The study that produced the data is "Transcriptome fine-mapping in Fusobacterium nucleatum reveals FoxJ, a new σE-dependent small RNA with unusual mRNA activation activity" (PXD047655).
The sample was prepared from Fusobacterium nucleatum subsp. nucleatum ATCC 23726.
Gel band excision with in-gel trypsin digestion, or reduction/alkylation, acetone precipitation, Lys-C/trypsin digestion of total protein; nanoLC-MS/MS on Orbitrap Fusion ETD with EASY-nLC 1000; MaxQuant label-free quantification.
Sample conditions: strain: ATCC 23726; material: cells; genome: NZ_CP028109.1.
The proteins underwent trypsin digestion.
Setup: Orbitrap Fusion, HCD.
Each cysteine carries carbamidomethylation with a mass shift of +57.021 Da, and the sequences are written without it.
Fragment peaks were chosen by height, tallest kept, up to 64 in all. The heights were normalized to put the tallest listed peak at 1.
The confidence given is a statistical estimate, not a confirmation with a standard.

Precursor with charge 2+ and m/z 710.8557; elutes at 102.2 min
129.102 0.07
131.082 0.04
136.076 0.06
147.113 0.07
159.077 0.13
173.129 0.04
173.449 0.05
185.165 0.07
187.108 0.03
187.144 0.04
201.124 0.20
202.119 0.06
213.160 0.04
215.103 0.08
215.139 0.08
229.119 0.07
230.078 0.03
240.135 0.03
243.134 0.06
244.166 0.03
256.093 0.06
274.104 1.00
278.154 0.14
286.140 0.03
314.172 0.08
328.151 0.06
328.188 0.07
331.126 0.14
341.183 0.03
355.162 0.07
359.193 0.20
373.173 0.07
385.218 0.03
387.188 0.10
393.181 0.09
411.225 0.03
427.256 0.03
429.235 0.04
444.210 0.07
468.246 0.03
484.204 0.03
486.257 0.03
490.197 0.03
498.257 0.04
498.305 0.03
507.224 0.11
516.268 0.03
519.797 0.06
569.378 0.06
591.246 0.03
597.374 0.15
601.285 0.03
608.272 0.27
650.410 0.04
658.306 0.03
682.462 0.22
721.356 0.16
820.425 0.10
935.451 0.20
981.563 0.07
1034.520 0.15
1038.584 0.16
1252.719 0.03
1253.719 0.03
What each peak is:
147.113	y1+ +K
278.154	y2+ +M
393.181	y3+ +D
507.224	y4+ +N
608.272	y5+ +T
721.356	y6+ +I
820.425	y7+ +V
935.451	y8+ +D
1034.520	y9+ +V
159.077	b2+ +TG
274.104	b3+ +D
387.188	b4+ +I
486.257	b5+ +V
601.285	b6+ +D
129.102	y1-H2O+
490.197	y4-NH3+
591.246	y5-NH3+
256.093	b3-H2O+
468.246	b5-H2O+
131.082	a2+
359.193	a4+
185.165	internal IV-CO
187.108	internal VD-CO
187.144	internal IT-CO
201.124	internal DI-CO
213.160	internal IV
215.103	internal VD
215.139	internal IT
229.119	internal DI
230.078	internal ND
286.140	internal GDI
314.172	internal VDV
328.188	internal DIV
331.126	internal TND
427.256	internal IVDV
429.235	internal DVIT
444.210	internal ITND
Peptide: TGDIVDVITNDMK, probability 0.99
Elemental formula: C59H101N15O23S | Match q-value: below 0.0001 | Protein: Met-10+ like-protein (HMPREF0397_0168, D5RAD3) | Residues: 35-47 | Taxon: Fusobacterium nucleatum | Measured neutral mass: 1419.697 Da